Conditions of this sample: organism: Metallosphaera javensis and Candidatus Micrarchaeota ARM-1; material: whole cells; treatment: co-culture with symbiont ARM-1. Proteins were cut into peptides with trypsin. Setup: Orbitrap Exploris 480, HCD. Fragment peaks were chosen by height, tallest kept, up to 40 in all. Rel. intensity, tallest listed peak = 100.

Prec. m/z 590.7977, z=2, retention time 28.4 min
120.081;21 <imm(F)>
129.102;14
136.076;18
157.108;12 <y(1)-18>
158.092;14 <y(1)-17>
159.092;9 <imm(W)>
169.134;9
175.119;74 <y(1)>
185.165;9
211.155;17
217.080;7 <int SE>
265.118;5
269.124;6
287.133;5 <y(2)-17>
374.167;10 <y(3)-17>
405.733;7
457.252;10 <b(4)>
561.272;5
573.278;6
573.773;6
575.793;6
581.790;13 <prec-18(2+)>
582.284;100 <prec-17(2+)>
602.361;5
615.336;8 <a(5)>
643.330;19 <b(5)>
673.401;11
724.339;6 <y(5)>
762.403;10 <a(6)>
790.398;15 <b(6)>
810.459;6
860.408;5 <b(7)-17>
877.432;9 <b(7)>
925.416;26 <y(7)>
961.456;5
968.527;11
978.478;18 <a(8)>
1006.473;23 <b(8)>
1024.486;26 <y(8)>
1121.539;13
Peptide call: RVSNWFSER 0.99
PTMs: none | Chemical formula: C52H77N17O15 | Monoisotopic mass: 1179.5785 Da | Neutral mass: 1179.581 Da | Residues the ladder does not order: S3-N4
Likely also present: IVSAHALLNSR, charge 2, m/z 590.84; its peaks: 602.361: y(5), 673.401: y(6), 810.459: y(7), 968.527: y(9)